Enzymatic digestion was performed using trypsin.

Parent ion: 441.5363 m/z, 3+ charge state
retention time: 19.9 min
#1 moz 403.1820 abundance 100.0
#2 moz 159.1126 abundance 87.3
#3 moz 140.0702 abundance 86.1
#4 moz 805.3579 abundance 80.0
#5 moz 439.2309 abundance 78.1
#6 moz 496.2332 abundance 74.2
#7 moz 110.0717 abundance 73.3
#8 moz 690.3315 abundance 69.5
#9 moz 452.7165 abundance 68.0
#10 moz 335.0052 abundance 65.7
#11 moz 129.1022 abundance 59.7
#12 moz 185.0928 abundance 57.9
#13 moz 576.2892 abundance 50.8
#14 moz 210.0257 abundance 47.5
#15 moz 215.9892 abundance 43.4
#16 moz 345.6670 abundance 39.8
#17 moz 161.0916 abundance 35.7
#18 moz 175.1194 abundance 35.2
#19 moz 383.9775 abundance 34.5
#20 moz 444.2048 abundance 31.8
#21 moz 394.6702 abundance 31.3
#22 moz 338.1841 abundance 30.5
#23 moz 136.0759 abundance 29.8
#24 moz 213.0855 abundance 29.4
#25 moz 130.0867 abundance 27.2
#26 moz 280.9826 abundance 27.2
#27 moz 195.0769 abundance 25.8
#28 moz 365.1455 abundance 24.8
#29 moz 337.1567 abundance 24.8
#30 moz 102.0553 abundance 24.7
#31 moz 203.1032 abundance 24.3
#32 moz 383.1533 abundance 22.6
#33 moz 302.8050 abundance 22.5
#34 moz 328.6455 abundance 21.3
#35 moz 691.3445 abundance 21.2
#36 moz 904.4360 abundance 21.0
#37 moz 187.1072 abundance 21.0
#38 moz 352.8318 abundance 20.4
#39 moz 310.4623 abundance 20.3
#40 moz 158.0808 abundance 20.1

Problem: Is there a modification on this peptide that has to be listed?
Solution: Modifications to report: none.

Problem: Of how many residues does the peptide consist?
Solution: The peptide has 11 residues.

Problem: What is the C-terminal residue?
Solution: Residue: arginine (R).

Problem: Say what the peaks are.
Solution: a_1 (102.0553), imm(H) (110.0717), imm(Y) (136.0759), internal SV-CO (159.1126), y_1 (175.1194), internal SV (187.1072), a_2 (203.1032), b_2-H2O (213.0855), y_5-NH3²⁺ (337.1567), y_2 (338.1841), y_5²⁺ (345.6670), y_6-NH3²⁺ (394.6702), y_6²⁺ (403.1820), y_3 (439.2309), y_7-NH3²⁺ (444.2048), y_7²⁺ (452.7165), y_8²⁺ (496.2332), y_4 (576.2892), y_5 (690.3315), y_6 (805.3579), y_7 (904.4360)

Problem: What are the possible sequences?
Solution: ETTSVDNHTYR
Estimated confidence: 99%